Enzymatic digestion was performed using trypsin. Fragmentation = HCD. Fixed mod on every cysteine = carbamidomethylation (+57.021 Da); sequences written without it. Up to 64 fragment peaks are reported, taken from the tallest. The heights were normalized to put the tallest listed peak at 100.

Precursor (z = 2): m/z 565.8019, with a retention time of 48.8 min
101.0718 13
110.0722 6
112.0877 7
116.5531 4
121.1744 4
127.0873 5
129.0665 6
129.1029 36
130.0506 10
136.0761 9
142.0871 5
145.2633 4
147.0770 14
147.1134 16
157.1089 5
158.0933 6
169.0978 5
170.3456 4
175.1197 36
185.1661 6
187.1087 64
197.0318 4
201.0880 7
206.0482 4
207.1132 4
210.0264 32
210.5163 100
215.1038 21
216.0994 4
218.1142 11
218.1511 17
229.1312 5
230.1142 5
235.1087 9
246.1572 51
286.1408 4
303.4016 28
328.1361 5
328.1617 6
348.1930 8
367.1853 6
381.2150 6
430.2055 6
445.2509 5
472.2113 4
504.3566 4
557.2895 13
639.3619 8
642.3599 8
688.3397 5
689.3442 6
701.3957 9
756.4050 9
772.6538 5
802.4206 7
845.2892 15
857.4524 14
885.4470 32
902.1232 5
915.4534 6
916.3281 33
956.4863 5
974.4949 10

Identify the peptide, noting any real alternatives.
RGSELVNEAR (prob. 99%)

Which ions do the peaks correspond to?
246.1572: y2, 175.1197: y1, 885.4470: b8, 857.4524: a8, 557.2895: prec-NH3^2, 974.4949: y9, 756.4050: b7, 701.3957: y6, 642.3599: b6, 112.0877: imm. R-NH3, 158.0933: y1-NH3, 430.2055: b4, 956.4863: b9, 229.1312: y2-NH3, 157.1089: y1-H2O

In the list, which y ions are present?
y1, y2, y6 and y9.

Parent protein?
RE01590p (Dmel\CG13126, Q9VL60), residues 304 to 313.

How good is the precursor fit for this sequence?
The calculated value is m/z 565.7993, and the resulting error is +4.7 ppm.